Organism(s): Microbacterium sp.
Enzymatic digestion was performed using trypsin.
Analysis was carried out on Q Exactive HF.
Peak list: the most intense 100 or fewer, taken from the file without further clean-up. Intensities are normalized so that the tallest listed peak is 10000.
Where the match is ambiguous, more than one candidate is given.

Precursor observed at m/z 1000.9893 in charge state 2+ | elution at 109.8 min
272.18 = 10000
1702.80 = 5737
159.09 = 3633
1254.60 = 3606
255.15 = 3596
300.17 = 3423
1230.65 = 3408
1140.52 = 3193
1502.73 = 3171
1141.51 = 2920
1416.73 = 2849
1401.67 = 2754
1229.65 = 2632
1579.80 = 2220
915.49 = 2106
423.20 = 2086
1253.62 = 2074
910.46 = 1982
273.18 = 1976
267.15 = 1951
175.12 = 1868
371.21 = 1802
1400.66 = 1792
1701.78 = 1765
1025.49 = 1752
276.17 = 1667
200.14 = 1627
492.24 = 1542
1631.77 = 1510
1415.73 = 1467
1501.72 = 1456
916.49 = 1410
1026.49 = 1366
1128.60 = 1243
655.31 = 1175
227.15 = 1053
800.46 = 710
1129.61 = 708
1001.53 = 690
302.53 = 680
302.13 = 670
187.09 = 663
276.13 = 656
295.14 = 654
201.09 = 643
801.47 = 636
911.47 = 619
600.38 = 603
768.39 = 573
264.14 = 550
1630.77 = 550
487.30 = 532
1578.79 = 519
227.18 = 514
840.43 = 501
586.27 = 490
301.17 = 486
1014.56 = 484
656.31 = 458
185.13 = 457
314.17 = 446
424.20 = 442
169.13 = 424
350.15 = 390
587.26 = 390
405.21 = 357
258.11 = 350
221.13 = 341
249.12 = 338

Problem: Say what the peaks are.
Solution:
175.12 y1 +R
276.17 y2 +T
405.21 y3 +E
492.24 y4 +S
655.31 y5 +Y
768.39 y6 +L
910.46 y8 +AA
1025.49 y9 +D
1140.52 y10 +D
1253.62 y11 +L
1400.66 y12 +F
1501.72 y13 +T
1630.77 y14 +E
1701.78 y15 +A
300.17 b2 +WI
371.21 b3 +A
272.18 a2
185.13 int. IA
201.09 int. AE
221.13 int. TF-CO
249.12 int. TF
258.11 int. DAA
302.13 int. AET
314.17 int. IAE
159.09 immonium W
273.18 a2 13C
301.17 b2 13C
656.31 y5 13C
1026.49 y9 13C
1141.51 y10 13C
1401.67 y12 13C

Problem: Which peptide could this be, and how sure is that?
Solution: WIAETFLDDAALYSETR - confident
Probably co-isolated: FFQYWTNVDAELGAALR (2+), giving b2 295.14, b3 423.20, y5 487.30, y6 600.38, y8 800.46, y9 915.49, y10 1014.56, y11 1128.60, y12 1229.65, y13 1415.73, y14 1578.79